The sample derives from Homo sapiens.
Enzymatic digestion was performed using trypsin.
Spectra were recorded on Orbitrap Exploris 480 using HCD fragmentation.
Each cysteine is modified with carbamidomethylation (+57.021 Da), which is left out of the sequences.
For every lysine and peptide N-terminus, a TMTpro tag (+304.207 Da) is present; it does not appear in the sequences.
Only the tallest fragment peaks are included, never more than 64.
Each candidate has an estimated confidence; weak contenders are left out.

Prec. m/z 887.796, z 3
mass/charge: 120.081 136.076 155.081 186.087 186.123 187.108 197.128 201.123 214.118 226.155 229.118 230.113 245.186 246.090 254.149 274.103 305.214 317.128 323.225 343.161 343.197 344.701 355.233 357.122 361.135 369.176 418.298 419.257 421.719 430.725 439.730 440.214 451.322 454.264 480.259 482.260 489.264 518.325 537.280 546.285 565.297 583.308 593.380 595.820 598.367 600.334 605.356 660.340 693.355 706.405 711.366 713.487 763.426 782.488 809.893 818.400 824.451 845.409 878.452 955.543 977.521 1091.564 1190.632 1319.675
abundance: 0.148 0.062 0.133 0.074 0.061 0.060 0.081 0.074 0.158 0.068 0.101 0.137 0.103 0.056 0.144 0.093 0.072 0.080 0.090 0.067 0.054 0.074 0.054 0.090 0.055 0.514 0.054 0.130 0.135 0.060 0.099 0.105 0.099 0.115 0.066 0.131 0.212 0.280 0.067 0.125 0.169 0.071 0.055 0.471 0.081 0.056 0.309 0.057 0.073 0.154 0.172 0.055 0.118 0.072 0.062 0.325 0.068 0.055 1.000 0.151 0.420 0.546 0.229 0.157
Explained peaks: 245.186 is y2, 254.149 is int(PGV), 274.103 is int(TGD), 305.214 is intact tag, 317.128 is int(MNA), 343.161 is int(NVE), 343.197 is int(LTQ), 355.233 is y3-H2O, 361.135 is int(STGD), 369.176 is int(PGVD), 419.257 is b1, 482.260 is int(PGVDL), 518.325 is b2, 583.308 is int(PGVDLT), 605.356 is b3, 706.405 is b4, 763.426 is b5, 878.452 is b6, 955.543 is y9, 977.521 is b7, 1091.564 is b8, 1190.632 is b9, 1319.675 is b10
Interpretation: NVSTGDVNVEMNAAPGVDLTQLL, secure, 99%
PTMs: only the fixed ones; Molecular formula: C107[13C]7H190N28[15N]2O40S; From protein: Keratin, type I cytoskeletal 10 (KRT10, P13645); Measured neutral mass: 2660.366 Da; Termini: one end was not made by the enzyme